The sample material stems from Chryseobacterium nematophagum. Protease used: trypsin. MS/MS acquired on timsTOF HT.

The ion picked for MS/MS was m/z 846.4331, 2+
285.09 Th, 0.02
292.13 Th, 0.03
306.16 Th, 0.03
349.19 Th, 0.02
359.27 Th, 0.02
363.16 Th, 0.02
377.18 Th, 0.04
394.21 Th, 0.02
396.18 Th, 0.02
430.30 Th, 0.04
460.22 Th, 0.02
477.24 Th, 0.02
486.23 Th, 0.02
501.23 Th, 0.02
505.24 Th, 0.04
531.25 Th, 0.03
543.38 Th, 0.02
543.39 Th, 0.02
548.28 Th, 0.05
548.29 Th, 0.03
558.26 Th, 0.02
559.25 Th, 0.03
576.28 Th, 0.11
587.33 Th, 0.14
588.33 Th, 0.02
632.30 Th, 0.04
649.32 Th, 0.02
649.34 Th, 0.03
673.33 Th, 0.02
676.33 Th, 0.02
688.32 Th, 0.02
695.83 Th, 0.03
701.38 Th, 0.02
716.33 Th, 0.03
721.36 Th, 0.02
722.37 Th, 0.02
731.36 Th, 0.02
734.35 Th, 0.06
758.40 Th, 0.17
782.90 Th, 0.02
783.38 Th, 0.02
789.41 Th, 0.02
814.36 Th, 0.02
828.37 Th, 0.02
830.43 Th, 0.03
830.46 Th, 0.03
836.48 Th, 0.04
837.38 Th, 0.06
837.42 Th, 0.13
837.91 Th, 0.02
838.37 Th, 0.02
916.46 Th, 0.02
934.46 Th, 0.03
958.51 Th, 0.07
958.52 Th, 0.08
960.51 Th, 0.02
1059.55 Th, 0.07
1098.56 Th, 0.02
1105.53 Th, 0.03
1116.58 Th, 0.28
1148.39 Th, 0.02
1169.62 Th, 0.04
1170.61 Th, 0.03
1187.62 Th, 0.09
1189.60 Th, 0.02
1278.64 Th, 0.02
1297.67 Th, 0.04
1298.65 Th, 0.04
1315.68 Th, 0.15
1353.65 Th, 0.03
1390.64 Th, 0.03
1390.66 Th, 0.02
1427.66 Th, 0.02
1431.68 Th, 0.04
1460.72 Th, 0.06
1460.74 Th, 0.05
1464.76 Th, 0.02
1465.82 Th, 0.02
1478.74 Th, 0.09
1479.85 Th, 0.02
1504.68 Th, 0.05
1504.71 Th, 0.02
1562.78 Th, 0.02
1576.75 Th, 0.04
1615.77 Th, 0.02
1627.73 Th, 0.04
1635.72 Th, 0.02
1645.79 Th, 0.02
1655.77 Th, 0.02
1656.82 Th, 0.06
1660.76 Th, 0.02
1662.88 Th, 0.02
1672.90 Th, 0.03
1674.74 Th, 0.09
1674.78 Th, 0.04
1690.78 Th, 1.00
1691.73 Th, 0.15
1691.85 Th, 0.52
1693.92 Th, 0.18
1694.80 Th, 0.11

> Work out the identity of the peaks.
306.16: y2, 349.19: a4, 377.18: b4, 477.24: a5, 505.24: b5, 548.28: a6, 558.26: b6-H2O, 559.25: b6-NH3, 576.28: b6, 587.33: y5, 649.34: y13-H2O^2, 701.38: y6, 731.36: y14-NH3^2, 734.35: b8, 758.40: y7, 789.41: y15^2, 837.42: prec-H2O^2, 837.91: prec-NH3^2, 916.46: b10-H2O, 934.46: b10, 958.51: y9, 1059.55: y10, 1105.53: b12, 1116.58: y11, 1169.62: y12-H2O, 1170.61: y12-NH3, 1187.62: y12, 1297.67: b14-H2O, 1298.65: b14-NH3, 1315.68: b14, 1460.72: y14-H2O, 1478.74: y14, 1691.85: prec

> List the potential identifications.
GGVYQAGTLSGNPLAMR (99%)